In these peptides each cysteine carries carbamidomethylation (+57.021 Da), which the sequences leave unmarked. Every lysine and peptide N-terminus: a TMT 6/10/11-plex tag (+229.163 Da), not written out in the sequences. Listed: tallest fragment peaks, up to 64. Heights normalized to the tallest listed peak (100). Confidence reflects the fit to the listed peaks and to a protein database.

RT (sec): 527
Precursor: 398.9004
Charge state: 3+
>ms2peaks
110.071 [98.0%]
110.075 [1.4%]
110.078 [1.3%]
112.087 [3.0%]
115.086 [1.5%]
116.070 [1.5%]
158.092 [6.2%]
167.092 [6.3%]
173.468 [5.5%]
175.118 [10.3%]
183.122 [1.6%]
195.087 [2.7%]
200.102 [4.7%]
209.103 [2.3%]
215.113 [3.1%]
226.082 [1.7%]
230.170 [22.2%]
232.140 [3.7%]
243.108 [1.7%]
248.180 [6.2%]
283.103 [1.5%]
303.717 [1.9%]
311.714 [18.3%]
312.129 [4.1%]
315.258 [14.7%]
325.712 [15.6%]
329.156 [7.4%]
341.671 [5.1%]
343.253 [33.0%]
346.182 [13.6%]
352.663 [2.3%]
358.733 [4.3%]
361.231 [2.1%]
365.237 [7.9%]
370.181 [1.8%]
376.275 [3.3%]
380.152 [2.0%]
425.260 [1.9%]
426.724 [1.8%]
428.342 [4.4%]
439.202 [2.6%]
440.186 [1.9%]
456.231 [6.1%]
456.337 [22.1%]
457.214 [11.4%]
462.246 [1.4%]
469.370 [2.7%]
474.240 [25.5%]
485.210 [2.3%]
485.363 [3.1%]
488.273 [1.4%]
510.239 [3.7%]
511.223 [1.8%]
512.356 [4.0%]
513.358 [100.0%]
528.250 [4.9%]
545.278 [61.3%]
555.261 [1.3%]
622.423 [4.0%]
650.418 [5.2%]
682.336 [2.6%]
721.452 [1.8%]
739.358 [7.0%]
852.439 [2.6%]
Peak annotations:
175.118,y(1)
232.140,y(2)
346.182,y(3)
474.240,y(4)
545.278,y(5)
682.336,y(6)
341.671,y(6)²⁺
739.358,y(7)
370.181,y(7)²⁺
852.439,y(8)
426.724,y(8)²⁺
343.253,b(1)
456.337,b(2)
513.358,b(3)
650.418,b(4)
325.712,b(4)²⁺
721.452,b(5)
361.231,b(5)²⁺
425.260,b(6)²⁺
158.092,y(1)-NH3
215.113,y(2)-NH3
329.156,y(3)-NH3
456.231,y(4)-H2O
457.214,y(4)-NH3
528.250,y(5)-NH3
315.258,a(1)
428.342,a(2)
485.363,a(3)
622.423,a(4)
167.092,internal-GH-CO
195.087,internal-GH
200.102,internal-AQ
209.103,internal-HA
243.108,internal-QN
110.071,immonium H
112.087,immonium R-NH3
230.170,cleaved tag
Best candidate: LIGHAQNGR
Certainty: 0.99
Modifications: only the fixed ones
Formula: C48[13C]4H88N17[15N]O14
Cleavages seen: 8 of 8
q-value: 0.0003
From protein: Putative calcium ion binding protein (CTHT_0015240, G0S1Y0)
Protein positions: 83-91
Taxon: Chaetomium thermophilum
Precursor neutral mass: 1193.679 Da

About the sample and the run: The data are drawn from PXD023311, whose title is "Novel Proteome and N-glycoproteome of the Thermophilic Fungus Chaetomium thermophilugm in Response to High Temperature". The sample derives from Thermochaetoides thermophila. Experimental condition: strain: CGMCC 3.17990; material: mycelium; medium: CCM medium; time: 3 days growth; temperature: 30, 50 and 55 °C mixed in one TMT set; fraction: 7. The peptides come from proteins digested with trypsin. MS instrument: Q Exactive Plus | fragmentation: HCD.